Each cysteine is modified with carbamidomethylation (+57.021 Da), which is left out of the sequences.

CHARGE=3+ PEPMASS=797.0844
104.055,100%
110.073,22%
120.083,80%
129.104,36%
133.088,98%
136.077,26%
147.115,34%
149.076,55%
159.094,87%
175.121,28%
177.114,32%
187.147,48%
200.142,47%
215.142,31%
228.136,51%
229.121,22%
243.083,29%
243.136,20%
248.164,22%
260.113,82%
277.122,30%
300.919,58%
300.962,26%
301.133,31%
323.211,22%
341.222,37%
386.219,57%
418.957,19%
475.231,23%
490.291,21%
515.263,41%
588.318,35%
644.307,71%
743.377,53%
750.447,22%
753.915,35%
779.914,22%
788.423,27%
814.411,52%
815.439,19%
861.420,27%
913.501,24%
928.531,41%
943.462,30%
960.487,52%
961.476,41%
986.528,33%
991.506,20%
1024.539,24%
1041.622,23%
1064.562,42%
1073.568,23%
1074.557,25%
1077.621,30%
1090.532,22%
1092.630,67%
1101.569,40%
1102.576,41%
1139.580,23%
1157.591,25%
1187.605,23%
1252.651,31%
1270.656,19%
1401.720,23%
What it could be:
1. KGIVTVAQMLEEFEAVEEPNR (99%)
Theoretical neutral mass: 2388.1995 Da
Cleavages seen: 11 of 20
Observed mass: 2388.231 Da
Residues whose order the peaks leave open: K1-G2, I3-M9, P19-N20
Fragment ions:
104.055,100% "imm M"
110.073,22% "?"
120.083,80% "imm F"
129.104,36% "?"
133.088,98% "?"
136.077,26% "?"
147.115,34% "?"
149.076,55% "?"
159.094,87% "?"
175.121,28% "y1"
177.114,32% "?"
187.147,48% "?"
200.142,47% "?"
215.142,31% "?"
228.136,51% "?"
229.121,22% "?"
243.083,29% "?"
243.136,20% "?"
248.164,22% "?"
260.113,82% "?"
277.122,30% "?"
300.919,58% "?"
300.962,26% "?"
301.133,31% "?"
323.211,22% "?"
341.222,37% "?"
386.219,57% "y3"
418.957,19% "?"
475.231,23% "?"
490.291,21% "?"
515.263,41% "y4"
588.318,35% "?"
644.307,71% "y5"
743.377,53% "y6"
750.447,22% "?"
753.915,35% "?"
779.914,22% "b14-NH3 2+"
788.423,27% "b14 2+"
814.411,52% "y7"
815.439,19% "?"
861.420,27% "?"
913.501,24% "?"
928.531,41% "b9"
943.462,30% "y8"
960.487,52% "?"
961.476,41% "?"
986.528,33% "?"
991.506,20% "?"
1024.539,24% "?"
1041.622,23% "b10"
1064.562,42% "?"
1073.568,23% "?"
1074.557,25% "?"
1077.621,30% "?"
1090.532,22% "y9"
1092.630,67% "?"
1101.569,40% "?"
1102.576,41% "y19 2+"
1139.580,23% "?"
1157.591,25% "?"
1187.605,23% "?"
1252.651,31% "?"
1270.656,19% "?"
1401.720,23% "?"

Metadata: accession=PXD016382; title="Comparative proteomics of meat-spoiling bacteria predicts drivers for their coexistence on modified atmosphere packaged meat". Conditions of this sample: material: bacterial cells; medium: meat simulation medium; time: exponential growth phase. Proteolysis was carried out with trypsin. The spectra come from Q Exactive HF-X, and fragmentation was by HCD.